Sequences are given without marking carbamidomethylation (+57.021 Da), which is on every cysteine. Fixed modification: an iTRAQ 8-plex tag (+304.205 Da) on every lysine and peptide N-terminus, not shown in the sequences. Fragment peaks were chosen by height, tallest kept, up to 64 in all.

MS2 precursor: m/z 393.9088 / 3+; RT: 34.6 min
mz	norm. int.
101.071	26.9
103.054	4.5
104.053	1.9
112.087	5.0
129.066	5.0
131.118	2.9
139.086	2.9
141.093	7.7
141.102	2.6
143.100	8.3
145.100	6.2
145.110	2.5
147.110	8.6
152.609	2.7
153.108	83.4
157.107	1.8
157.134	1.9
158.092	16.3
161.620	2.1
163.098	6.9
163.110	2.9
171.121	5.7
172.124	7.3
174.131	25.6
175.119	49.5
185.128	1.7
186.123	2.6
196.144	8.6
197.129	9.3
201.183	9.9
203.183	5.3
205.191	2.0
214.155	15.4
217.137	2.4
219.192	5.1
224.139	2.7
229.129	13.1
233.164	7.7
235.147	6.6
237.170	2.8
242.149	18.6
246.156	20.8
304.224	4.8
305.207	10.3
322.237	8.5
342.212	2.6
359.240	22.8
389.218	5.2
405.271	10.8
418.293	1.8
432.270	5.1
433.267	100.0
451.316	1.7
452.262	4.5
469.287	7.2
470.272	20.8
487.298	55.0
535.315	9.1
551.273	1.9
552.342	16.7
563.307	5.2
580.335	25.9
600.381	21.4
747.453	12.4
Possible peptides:
1. QFLQIAR (50%)
2. QFIQLAR (50%)
Precursor neutral mass: 1178.705 Da
Peaks accounted for under the best match: Q immonium 101.071, R-NH3 immonium 112.087, y1-H2O 157.107, internal IA-CO 157.134, y1-NH3 158.092, y1 175.119, internal IA 185.128, internal LQ-CO 214.155, y2-NH3 229.129, internal LQ 242.149, y2 246.156, y3-NH3 342.212, y3 359.240, internal FLQ 389.218, a1 405.271, b1 433.267, y4-H2O 469.287, y4-NH3 470.272, y4 487.298, a2 552.342, b2-NH3 563.307, b2 580.335, y5 600.381, y6 747.453

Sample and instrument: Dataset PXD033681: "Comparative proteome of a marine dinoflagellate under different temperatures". Taxon: Prorocentrum donghaiense. Recorded for this sample: material: cells; medium: K medium in filtered seawater (30 psu); itraq mix: 19, 22, 25 and 28 °C, two biological replicates each. Proteolysis: trypsin. Tandem mass spectra were obtained on Q Exactive by means of HCD fragmentation.